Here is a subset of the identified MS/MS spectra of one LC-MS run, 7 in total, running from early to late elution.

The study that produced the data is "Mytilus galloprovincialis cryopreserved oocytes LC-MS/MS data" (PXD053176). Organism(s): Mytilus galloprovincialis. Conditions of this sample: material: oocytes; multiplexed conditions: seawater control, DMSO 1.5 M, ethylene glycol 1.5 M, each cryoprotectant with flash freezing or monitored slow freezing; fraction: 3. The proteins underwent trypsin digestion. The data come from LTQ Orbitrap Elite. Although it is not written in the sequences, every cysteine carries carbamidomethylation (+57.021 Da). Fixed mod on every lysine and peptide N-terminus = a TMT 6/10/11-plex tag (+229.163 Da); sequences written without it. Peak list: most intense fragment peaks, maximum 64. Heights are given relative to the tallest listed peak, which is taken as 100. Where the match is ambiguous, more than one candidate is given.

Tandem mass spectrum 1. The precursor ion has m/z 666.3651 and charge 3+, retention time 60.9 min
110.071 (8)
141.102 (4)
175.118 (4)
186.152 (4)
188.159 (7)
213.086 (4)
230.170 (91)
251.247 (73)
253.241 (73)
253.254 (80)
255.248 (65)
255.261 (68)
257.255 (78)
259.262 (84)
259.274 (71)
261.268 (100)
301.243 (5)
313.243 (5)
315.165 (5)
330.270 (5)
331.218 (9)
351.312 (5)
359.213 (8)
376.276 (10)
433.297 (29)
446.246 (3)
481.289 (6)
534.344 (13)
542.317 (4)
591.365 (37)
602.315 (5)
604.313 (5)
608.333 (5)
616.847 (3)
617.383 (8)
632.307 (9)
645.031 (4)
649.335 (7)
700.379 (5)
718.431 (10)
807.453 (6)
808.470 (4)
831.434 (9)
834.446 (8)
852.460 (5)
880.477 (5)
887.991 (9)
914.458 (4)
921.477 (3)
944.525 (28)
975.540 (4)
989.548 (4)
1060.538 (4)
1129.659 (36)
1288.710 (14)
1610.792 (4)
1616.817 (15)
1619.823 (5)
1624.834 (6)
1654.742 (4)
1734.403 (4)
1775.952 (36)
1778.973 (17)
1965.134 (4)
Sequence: ESGEKPETM[+15.9949]TGK, highly likely
Fragment annotation:
110.071 (8) [?]
141.102 (4) [?]
175.118 (4) [?]
186.152 (4) [?]
188.159 (7) [?]
213.086 (4) [?]
230.170 (91) [intact tag]
251.247 (73) [?]
253.241 (73) [?]
253.254 (80) [?]
255.248 (65) [?]
255.261 (68) [?]
257.255 (78) [?]
259.262 (84) [?]
259.274 (71) [?]
261.268 (100) [?]
301.243 (5) [?]
313.243 (5) [?]
315.165 (5) [?]
330.270 (5) [?]
331.218 (9) [a(1)]
351.312 (5) [?]
359.213 (8) [b(1)]
376.276 (10) [y(1)]
433.297 (29) [y(2)]
446.246 (3) [b(2)]
481.289 (6) [?]
534.344 (13) [y(3)]
542.317 (4) [?]
591.365 (37) [?]
602.315 (5) [?]
604.313 (5) [a(4)]
608.333 (5) [b(7)(2+)]
616.847 (3) [?]
617.383 (8) [y(4)-CH4SO]
632.307 (9) [b(4)]
645.031 (4) [p-CH4SO(3+)]
649.335 (7) [?]
700.379 (5) [?]
718.431 (10) [y(5)-CH4SO]
807.453 (6) [?]
808.470 (4) [?]
831.434 (9) [?]
834.446 (8) [?]
852.460 (5) [?]
880.477 (5) [?]
887.991 (9) [?]
914.458 (4) [?]
921.477 (3) [?]
944.525 (28) [y(7)-CH4SO]
975.540 (4) [?]
989.548 (4) [?]
1060.538 (4) [?]
1129.659 (36) [?]
1288.710 (14) [?]
1610.792 (4) [?]
1616.817 (15) [?]
1619.823 (5) [?]
1624.834 (6) [?]
1654.742 (4) [?]
1734.403 (4) [?]
1775.952 (36) [?]
1778.973 (17) [?]
1965.134 (4) [?]

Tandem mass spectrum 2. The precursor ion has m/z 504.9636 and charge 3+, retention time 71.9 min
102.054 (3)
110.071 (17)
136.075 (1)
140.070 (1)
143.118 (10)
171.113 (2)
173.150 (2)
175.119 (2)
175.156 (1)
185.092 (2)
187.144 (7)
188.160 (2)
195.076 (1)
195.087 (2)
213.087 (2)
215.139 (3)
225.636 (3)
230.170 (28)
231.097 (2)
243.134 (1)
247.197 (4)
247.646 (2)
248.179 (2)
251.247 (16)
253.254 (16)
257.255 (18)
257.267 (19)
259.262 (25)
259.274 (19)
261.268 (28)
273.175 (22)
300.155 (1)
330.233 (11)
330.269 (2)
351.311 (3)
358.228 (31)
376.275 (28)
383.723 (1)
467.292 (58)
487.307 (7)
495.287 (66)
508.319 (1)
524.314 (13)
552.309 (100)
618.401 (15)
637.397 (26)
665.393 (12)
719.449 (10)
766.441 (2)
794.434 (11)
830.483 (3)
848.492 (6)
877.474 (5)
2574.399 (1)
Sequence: QHGIETIEK, almost certain
Fragment annotation:
102.054 (3) [immonium E]
110.071 (17) [immonium H]
136.075 (1) [?]
140.070 (1) [?]
143.118 (10) [int GI-CO]
171.113 (2) [int GI]
173.150 (2) [?]
175.119 (2) [?]
175.156 (1) [?]
185.092 (2) [?]
187.144 (7) [int TI-CO]
188.160 (2) [?]
195.076 (1) [?]
195.087 (2) [int HG]
213.087 (2) [int ET-H2O]
215.139 (3) [int TI]
225.636 (3) [?]
230.170 (28) [intact tag]
231.097 (2) [int ET]
243.134 (1) [int IE]
247.197 (4) [?]
247.646 (2) [?]
248.179 (2) [?]
251.247 (16) [?]
253.254 (16) [?]
257.255 (18) [?]
257.267 (19) [?]
259.262 (25) [?]
259.274 (19) [?]
261.268 (28) [?]
273.175 (22) [?]
300.155 (1) [int GIE]
330.233 (11) [a(1)]
330.269 (2) [?]
351.311 (3) [?]
358.228 (31) [b(1)]
376.275 (28) [y(1)]
383.723 (1) [?]
467.292 (58) [a(2)]
487.307 (7) [y(2)-H2O]
495.287 (66) [b(2)]
508.319 (1) [?]
524.314 (13) [a(3)]
552.309 (100) [b(3)]
618.401 (15) [y(3)]
637.397 (26) [a(4)]
665.393 (12) [b(4)]
719.449 (10) [y(4)]
766.441 (2) [a(5)]
794.434 (11) [b(5)]
830.483 (3) [y(5)-H2O]
848.492 (6) [y(5)]
877.474 (5) [b(6)-H2O]
2574.399 (1) [?]

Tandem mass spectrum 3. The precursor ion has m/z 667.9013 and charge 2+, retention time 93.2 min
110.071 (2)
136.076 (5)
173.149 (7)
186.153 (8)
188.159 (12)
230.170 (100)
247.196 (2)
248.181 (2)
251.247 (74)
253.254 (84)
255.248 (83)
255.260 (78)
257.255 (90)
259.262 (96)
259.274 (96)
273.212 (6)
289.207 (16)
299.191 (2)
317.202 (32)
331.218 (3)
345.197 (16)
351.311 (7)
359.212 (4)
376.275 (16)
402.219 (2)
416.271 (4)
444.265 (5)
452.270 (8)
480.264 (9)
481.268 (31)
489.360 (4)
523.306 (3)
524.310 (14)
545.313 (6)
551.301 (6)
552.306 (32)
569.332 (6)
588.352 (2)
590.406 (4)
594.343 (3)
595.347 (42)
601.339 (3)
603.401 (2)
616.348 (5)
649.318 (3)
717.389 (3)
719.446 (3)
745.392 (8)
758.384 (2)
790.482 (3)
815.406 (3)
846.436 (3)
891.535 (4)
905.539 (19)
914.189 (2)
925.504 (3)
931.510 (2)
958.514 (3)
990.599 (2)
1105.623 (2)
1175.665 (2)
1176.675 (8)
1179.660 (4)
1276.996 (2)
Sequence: DVTAETLK, highly likely
Fragment annotation:
110.071 (2) [?]
136.076 (5) [?]
173.149 (7) [?]
186.153 (8) [?]
188.159 (12) [?]
230.170 (100) [intact tag]
247.196 (2) [?]
248.181 (2) [?]
251.247 (74) [?]
253.254 (84) [?]
255.248 (83) [?]
255.260 (78) [?]
257.255 (90) [?]
259.262 (96) [?]
259.274 (96) [?]
273.212 (6) [?]
289.207 (16) [?]
299.191 (2) [?]
317.202 (32) [a(1)]
331.218 (3) [?]
345.197 (16) [b(1)]
351.311 (7) [?]
359.212 (4) [?]
376.275 (16) [y(1)]
402.219 (2) [?]
416.271 (4) [a(2)]
444.265 (5) [b(2)]
452.270 (8) [?]
480.264 (9) [?]
481.268 (31) [?]
489.360 (4) [y(2)]
523.306 (3) [?]
524.310 (14) [?]
545.313 (6) [b(3)]
551.301 (6) [?]
552.306 (32) [?]
569.332 (6) [?]
588.352 (2) [a(4)]
590.406 (4) [y(3)]
594.343 (3) [?]
595.347 (42) [?]
601.339 (3) [?]
603.401 (2) [?]
616.348 (5) [b(4)]
649.318 (3) [?]
717.389 (3) [?]
719.446 (3) [y(4)]
745.392 (8) [b(5)]
758.384 (2) [?]
790.482 (3) [y(5)]
815.406 (3) [?]
846.436 (3) [b(6)]
891.535 (4) [y(6)]
905.539 (19) [?]
914.189 (2) [?]
925.504 (3) [?]
931.510 (2) [?]
958.514 (3) [?]
990.599 (2) [y(7)]
1105.623 (2) [?]
1175.665 (2) [?]
1176.675 (8) [?]
1179.660 (4) [?]
1276.996 (2) [?]

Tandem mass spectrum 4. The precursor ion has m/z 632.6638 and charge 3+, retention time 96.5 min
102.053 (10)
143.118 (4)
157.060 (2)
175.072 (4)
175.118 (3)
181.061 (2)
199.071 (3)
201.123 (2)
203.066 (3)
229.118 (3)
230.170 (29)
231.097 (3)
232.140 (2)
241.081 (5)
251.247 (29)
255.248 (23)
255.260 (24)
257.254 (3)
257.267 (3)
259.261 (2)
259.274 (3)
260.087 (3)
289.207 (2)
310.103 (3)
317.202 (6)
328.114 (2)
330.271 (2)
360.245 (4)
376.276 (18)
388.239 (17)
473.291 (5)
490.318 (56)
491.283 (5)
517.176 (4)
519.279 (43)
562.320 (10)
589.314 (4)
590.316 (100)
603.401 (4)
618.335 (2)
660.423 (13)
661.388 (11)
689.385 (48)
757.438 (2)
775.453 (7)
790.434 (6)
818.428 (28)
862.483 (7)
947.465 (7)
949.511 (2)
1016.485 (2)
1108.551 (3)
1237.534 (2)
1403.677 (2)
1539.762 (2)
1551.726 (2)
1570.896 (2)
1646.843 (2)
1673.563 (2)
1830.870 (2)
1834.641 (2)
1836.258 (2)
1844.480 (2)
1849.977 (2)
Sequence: SAMAVEESSDGINK, almost certain
Fragment annotation:
102.053 (10) [?]
143.118 (4) [?]
157.060 (2) [int SS-H2O]
175.072 (4) [int SS]
175.118 (3) [?]
181.061 (2) [?]
199.071 (3) [?]
201.123 (2) [int VE-CO]
203.066 (3) [int SD]
229.118 (3) [int VE]
230.170 (29) [intact tag]
231.097 (3) [?]
232.140 (2) [?]
241.081 (5) [?]
251.247 (29) [?]
255.248 (23) [?]
255.260 (24) [?]
257.254 (3) [?]
257.267 (3) [?]
259.261 (2) [?]
259.274 (3) [?]
260.087 (3) [int SDG]
289.207 (2) [a(1)]
310.103 (3) [?]
317.202 (6) [b(1)]
328.114 (2) [?]
330.271 (2) [?]
360.245 (4) [a(2)]
376.276 (18) [y(1)]
388.239 (17) [b(2)]
473.291 (5) [y(2)-NH3]
490.318 (56) [y(2)]
491.283 (5) [a(3)]
517.176 (4) [?]
519.279 (43) [b(3)]
562.320 (10) [a(4)]
589.314 (4) [?]
590.316 (100) [b(4)]
603.401 (4) [y(3)]
618.335 (2) [?]
660.423 (13) [y(4)]
661.388 (11) [a(5)]
689.385 (48) [b(5)]
757.438 (2) [y(5)-H2O]
775.453 (7) [y(5)]
790.434 (6) [a(6)]
818.428 (28) [b(6)]
862.483 (7) [y(6)]
947.465 (7) [b(7)]
949.511 (2) [y(7)]
1016.485 (2) [b(8)-H2O]
1108.551 (3) [?]
1237.534 (2) [?]
1403.677 (2) [?]
1539.762 (2) [?]
1551.726 (2) [?]
1570.896 (2) [?]
1646.843 (2) [?]
1673.563 (2) [?]
1830.870 (2) [?]
1834.641 (2) [?]
1836.258 (2) [?]
1844.480 (2) [?]
1849.977 (2) [?]

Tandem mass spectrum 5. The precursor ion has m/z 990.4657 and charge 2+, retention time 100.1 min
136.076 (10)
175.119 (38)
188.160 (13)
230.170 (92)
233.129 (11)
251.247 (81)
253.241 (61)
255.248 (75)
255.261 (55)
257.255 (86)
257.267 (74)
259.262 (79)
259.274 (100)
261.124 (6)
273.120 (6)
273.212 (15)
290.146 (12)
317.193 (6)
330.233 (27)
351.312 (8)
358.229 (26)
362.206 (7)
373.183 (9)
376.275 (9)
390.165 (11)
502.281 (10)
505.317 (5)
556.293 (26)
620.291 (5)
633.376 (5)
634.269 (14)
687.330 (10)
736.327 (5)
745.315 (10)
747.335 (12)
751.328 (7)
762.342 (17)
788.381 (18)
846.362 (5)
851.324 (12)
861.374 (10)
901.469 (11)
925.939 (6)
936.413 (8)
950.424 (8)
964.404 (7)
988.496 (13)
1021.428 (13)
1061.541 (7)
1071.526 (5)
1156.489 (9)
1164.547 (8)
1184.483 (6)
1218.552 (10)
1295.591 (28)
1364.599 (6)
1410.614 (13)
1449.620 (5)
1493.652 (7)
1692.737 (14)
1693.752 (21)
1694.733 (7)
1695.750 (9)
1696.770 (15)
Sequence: CEDCGLGYYQEK, highly likely
Fragment annotation:
136.076 (10) [immonium Y]
175.119 (38) [?]
188.160 (13) [?]
230.170 (92) [intact tag]
233.129 (11) [?]
251.247 (81) [?]
253.241 (61) [?]
255.248 (75) [?]
255.261 (55) [?]
257.255 (86) [?]
257.267 (74) [?]
259.262 (79) [?]
259.274 (100) [?]
261.124 (6) [?]
273.120 (6) [?]
273.212 (15) [?]
290.146 (12) [?]
317.193 (6) [?]
330.233 (27) [?]
351.312 (8) [?]
358.229 (26) [?]
362.206 (7) [a(1)]
373.183 (9) [?]
376.275 (9) [y(1)]
390.165 (11) [?]
502.281 (10) [?]
505.317 (5) [y(2)]
556.293 (26) [?]
620.291 (5) [?]
633.376 (5) [y(3)]
634.269 (14) [b(3)]
687.330 (10) [?]
736.327 (5) [?]
745.315 (10) [?]
747.335 (12) [?]
751.328 (7) [?]
762.342 (17) [?]
788.381 (18) [?]
846.362 (5) [?]
851.324 (12) [b(5)]
861.374 (10) [?]
901.469 (11) [?]
925.939 (6) [?]
936.413 (8) [a(6)]
950.424 (8) [?]
964.404 (7) [b(6)]
988.496 (13) [?]
1021.428 (13) [b(7)]
1061.541 (7) [?]
1071.526 (5) [?]
1156.489 (9) [a(8)]
1164.547 (8) [?]
1184.483 (6) [b(8)]
1218.552 (10) [?]
1295.591 (28) [?]
1364.599 (6) [?]
1410.614 (13) [?]
1449.620 (5) [?]
1493.652 (7) [?]
1692.737 (14) [?]
1693.752 (21) [?]
1694.733 (7) [?]
1695.750 (9) [?]
1696.770 (15) [?]

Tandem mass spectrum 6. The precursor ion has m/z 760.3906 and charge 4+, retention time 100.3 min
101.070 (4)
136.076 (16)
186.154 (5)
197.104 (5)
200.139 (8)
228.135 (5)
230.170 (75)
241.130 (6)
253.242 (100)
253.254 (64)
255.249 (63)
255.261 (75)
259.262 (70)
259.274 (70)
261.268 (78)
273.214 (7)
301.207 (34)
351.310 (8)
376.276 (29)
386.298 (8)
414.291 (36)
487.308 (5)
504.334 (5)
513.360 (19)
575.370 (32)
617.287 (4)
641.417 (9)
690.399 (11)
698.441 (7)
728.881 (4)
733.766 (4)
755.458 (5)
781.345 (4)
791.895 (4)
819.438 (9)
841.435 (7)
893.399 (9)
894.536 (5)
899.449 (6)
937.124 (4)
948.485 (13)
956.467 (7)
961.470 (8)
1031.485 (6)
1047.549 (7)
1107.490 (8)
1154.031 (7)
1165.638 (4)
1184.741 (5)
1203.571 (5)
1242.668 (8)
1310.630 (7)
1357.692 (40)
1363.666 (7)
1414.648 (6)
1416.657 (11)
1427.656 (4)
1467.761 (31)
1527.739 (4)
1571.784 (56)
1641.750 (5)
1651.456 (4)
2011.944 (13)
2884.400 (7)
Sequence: ALVQGGRDTDDVDYTRVEEDAQK, almost certain
Fragment annotation:
101.070 (4) [immonium Q]
136.076 (16) [immonium Y]
186.154 (5) [?]
197.104 (5) [?]
200.139 (8) [?]
228.135 (5) [?]
230.170 (75) [intact tag]
241.130 (6) [?]
253.242 (100) [?]
253.254 (64) [?]
255.249 (63) [?]
255.261 (75) [?]
259.262 (70) [?]
259.274 (70) [?]
261.268 (78) [?]
273.214 (7) [a(1)]
301.207 (34) [b(1)]
351.310 (8) [?]
376.276 (29) [y(1)]
386.298 (8) [a(2)]
414.291 (36) [b(2)]
487.308 (5) [y(2)-NH3]
504.334 (5) [y(2)]
513.360 (19) [b(3)]
575.370 (32) [y(3)]
617.287 (4) [?]
641.417 (9) [b(4)]
690.399 (11) [y(4)]
698.441 (7) [b(5)]
728.881 (4) [b(12)(2+)]
733.766 (4) [?]
755.458 (5) [b(6)]
781.345 (4) [?]
791.895 (4) [y(11)(2+)]
819.438 (9) [y(5)]
841.435 (7) [y(12)(2+)]
893.399 (9) [?]
894.536 (5) [b(7)-NH3]
899.449 (6) [?]
937.124 (4) [?]
948.485 (13) [y(6)]
956.467 (7) [y(14)(2+)]
961.470 (8) [?]
1031.485 (6) [?]
1047.549 (7) [y(7)]
1107.490 (8) [?]
1154.031 (7) [?]
1165.638 (4) [?]
1184.741 (5) [?]
1203.571 (5) [?]
1242.668 (8) [b(10)]
1310.630 (7) [?]
1357.692 (40) [b(11)]
1363.666 (7) [?]
1414.648 (6) [?]
1416.657 (11) [?]
1427.656 (4) [?]
1467.761 (31) [y(10)]
1527.739 (4) [?]
1571.784 (56) [b(13)]
1641.750 (5) [?]
1651.456 (4) [?]
2011.944 (13) [?]
2884.400 (7) [?]

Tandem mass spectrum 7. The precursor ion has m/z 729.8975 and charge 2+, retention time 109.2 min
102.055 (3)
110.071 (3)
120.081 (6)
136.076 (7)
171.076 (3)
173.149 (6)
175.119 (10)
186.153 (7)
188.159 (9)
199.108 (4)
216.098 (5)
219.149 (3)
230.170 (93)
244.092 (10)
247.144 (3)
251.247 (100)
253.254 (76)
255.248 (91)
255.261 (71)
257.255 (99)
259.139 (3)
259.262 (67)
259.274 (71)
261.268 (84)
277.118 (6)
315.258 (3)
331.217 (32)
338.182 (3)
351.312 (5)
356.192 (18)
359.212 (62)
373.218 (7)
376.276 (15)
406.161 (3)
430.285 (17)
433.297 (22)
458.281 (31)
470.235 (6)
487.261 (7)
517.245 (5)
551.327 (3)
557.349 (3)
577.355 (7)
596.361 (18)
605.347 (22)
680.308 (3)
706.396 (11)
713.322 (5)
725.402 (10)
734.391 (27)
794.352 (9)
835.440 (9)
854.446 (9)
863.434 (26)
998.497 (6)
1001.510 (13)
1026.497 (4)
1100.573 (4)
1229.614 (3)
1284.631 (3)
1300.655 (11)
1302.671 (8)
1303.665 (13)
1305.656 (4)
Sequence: EVFEEYGK, almost certain
Fragment annotation:
102.055 (3) [immonium E]
110.071 (3) [?]
120.081 (6) [immonium F]
136.076 (7) [immonium Y]
171.076 (3) [?]
173.149 (6) [?]
175.119 (10) [?]
186.153 (7) [?]
188.159 (9) [?]
199.108 (4) [?]
216.098 (5) [?]
219.149 (3) [?]
230.170 (93) [intact tag]
244.092 (10) [?]
247.144 (3) [?]
251.247 (100) [?]
253.254 (76) [?]
255.248 (91) [?]
255.261 (71) [?]
257.255 (99) [?]
259.139 (3) [?]
259.262 (67) [?]
259.274 (71) [?]
261.268 (84) [?]
277.118 (6) [?]
315.258 (3) [?]
331.217 (32) [a(1)]
338.182 (3) [?]
351.312 (5) [?]
356.192 (18) [?]
359.212 (62) [b(1)]
373.218 (7) [?]
376.276 (15) [y(1)]
406.161 (3) [int FEE]
430.285 (17) [a(2)]
433.297 (22) [y(2)]
458.281 (31) [b(2)]
470.235 (6) [?]
487.261 (7) [?]
517.245 (5) [?]
551.327 (3) [?]
557.349 (3) [?]
577.355 (7) [a(3)]
596.361 (18) [y(3)]
605.347 (22) [b(3)]
680.308 (3) [?]
706.396 (11) [a(4)]
713.322 (5) [?]
725.402 (10) [y(4)]
734.391 (27) [b(4)]
794.352 (9) [?]
835.440 (9) [a(5)]
854.446 (9) [y(5)]
863.434 (26) [b(5)]
998.497 (6) [a(6)]
1001.510 (13) [y(6)]
1026.497 (4) [b(6)]
1100.573 (4) [y(7)]
1229.614 (3) [?]
1284.631 (3) [?]
1300.655 (11) [?]
1302.671 (8) [?]
1303.665 (13) [?]
1305.656 (4) [?]